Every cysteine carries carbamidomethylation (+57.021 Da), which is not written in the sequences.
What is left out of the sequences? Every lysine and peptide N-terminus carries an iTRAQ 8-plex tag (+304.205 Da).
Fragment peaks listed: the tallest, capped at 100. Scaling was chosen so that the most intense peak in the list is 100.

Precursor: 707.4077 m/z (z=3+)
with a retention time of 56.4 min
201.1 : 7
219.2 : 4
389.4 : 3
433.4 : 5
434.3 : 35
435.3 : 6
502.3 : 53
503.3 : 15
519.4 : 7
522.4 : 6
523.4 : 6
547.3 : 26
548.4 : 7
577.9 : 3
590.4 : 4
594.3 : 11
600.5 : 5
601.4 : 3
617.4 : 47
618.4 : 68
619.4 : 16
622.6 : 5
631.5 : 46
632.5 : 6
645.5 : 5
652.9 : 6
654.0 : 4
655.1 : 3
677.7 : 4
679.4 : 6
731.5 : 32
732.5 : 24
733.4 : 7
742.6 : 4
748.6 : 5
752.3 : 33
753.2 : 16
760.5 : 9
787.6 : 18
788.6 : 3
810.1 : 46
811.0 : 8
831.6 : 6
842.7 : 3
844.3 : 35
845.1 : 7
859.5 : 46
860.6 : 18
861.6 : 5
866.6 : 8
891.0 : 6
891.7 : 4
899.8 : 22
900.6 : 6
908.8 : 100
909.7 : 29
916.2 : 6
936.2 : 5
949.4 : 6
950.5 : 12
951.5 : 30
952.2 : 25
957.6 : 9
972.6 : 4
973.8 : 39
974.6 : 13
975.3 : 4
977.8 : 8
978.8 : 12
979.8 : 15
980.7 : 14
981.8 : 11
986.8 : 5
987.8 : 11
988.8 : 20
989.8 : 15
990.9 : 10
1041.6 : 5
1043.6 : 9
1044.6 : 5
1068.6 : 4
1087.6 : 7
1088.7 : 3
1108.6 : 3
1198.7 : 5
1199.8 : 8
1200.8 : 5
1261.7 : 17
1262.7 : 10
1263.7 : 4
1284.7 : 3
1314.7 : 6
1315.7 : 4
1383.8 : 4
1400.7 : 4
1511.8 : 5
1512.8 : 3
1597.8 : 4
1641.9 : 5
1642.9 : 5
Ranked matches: {"ELALQPKDDIVDR": 0.99}
Calculated monoisotopic mass: 2119.2098 Da
Backbone bonds with an ion: 10 of 12
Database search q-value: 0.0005
Source protein: Glycine--tRNA ligase (Gars1, Q5I0G4)
Measured neutral mass: 2119.201 Da
Peak annotations:
618.4  b3
502.3  y4
617.4  y5
810.1  b9++
859.5  b5
631.5  y8++
973.8  b12++
844.3  y12++
434.3  b1
752.3  y10++ or b8++
731.5  b4
547.3  b2
787.6  y11++
860.6  b5 isotope
1261.7  y8
619.4  b3 isotope
503.3  y4 isotope
1262.7  y8 isotope
866.6  b10++
548.4  b2 isotope
519.4  a2
831.6  a5
916.2  b11++
435.3  b1 isotope
590.4  a3

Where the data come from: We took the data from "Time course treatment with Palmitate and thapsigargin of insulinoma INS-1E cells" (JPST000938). Taxonomy: Rattus rattus. Sample conditions: material: INS-1E insulinoma cells; strain: INS-1E. The peptides result from digestion with trypsin. Mass spectrometer: LTQ Orbitrap Velos. Fragmentation method: CID. Low-resolution MS/MS; allow 0.5 m/z on fragment masses.